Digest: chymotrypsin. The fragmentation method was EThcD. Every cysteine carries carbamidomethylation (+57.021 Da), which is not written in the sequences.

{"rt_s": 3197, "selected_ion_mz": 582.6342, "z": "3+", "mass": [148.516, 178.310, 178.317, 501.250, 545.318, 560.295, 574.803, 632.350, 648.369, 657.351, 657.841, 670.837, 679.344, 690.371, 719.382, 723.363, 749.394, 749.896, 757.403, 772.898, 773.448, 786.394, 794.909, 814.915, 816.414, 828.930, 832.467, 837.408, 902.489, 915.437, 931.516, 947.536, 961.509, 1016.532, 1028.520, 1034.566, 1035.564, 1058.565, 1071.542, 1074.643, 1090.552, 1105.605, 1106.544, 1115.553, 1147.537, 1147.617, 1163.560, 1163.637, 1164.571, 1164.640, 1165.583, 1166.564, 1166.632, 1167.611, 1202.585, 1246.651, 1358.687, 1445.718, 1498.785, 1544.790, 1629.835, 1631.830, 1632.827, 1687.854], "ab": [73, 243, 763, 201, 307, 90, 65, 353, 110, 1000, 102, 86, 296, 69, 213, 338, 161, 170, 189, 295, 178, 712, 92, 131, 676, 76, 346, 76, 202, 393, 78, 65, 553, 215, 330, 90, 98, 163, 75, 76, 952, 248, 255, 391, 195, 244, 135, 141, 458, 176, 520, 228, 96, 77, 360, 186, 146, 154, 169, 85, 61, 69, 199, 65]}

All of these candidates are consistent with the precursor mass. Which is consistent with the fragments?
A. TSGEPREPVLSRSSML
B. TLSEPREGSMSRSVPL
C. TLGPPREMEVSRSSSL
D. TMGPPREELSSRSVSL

(D)

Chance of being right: 99%
Annotated peaks: 657.351 -> c6+; 1090.552 -> z10+; 786.394 -> c7+; 816.414 -> c15++; 961.509 -> z9+; 915.437 -> c8+; 1115.553 -> c10+; 1202.585 -> c11+; 632.350 -> z6+; 832.467 -> z8+; 723.363 -> c13++; 1028.520 -> c9+; 545.318 -> z5+; 772.898 -> c14++; 719.382 -> z7+; 501.250 -> c5+; 757.403 -> y14++; 1246.651 -> z11+; 749.896 -> z14++ isotope; 1498.785 -> z14+H+; 749.394 -> z14++; 1445.718 -> c13+; 1358.687 -> c12+; 814.915 -> z15++; 648.369 -> y6+; 1544.790 -> c14+; 1631.830 -> c15+; 1629.835 -> z15+H+